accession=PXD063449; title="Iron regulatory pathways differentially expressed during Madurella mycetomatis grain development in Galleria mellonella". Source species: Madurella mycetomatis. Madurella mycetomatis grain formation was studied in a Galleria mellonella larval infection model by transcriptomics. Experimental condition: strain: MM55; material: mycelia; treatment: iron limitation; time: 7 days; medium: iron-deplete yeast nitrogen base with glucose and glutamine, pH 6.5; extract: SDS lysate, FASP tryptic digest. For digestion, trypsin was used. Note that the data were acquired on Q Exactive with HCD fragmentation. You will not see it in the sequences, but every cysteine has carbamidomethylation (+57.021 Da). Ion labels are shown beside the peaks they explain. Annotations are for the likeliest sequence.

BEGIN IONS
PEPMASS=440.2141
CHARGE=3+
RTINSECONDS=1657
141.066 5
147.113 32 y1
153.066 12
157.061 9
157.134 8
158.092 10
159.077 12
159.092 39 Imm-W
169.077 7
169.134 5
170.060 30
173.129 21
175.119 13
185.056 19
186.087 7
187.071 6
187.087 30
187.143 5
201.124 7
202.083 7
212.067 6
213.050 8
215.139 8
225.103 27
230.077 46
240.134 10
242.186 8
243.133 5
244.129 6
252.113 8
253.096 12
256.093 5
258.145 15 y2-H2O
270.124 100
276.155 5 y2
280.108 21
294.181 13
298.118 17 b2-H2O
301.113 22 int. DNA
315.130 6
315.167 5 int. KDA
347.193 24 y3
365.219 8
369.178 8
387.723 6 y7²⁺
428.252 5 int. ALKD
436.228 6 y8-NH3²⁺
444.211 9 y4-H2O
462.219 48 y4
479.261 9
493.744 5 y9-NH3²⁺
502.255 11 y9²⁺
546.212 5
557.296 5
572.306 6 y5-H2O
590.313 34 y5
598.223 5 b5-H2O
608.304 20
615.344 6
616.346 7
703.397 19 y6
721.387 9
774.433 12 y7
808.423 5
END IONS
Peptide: EWDNALKDAEK
Estimated confidence: 99%
Modified residues: none; Precursor error: +0.3 ppm; Bonds covered: 8 of 10; Source protein: Heat shock protein sti1 (MMYC01_203500, A0A175W6P7); Position in protein: 53-63; Taxon: Madurella mycetomatis; Measured neutral mass: 1317.620 Da; Order not fixed by the main ion series: E1-W2, D3-N4